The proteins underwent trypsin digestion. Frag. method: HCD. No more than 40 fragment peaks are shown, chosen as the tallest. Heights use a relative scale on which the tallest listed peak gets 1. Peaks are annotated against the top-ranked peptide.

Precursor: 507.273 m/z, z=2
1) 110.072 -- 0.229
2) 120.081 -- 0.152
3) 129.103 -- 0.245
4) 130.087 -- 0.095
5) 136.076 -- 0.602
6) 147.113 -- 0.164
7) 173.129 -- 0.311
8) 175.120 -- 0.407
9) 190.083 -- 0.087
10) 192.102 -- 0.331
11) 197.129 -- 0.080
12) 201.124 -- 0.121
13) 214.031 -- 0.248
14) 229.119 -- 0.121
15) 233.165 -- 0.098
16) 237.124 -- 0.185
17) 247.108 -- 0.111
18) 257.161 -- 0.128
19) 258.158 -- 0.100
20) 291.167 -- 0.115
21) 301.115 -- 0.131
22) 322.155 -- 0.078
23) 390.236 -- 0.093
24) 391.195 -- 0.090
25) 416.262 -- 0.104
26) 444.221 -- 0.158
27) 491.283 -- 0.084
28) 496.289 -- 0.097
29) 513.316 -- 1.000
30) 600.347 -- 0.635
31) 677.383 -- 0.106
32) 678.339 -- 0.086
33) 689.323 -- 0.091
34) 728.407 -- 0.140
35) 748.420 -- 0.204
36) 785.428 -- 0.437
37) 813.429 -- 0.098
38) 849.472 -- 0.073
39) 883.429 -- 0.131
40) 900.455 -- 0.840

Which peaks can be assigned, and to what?
175.120 -> y1; 201.124 -> a2; 229.119 -> b2; 257.161 -> y5++; 301.115 -> internal-N(deam)GQ; 416.262 -> y4; 496.289 -> y5-NH3; 513.316 -> y5; 600.347 -> y6; 728.407 -> y7; 785.428 -> y8; 883.429 -> y9-NH3; 900.455 -> y9

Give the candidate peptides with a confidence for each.
LN(deam)GQSPGLAR
Conf.: confident, 99%

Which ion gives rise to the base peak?
The peak at m/z 513.316 is the ion y5, which here means the last 5 residues (PGLAR), charge 1+.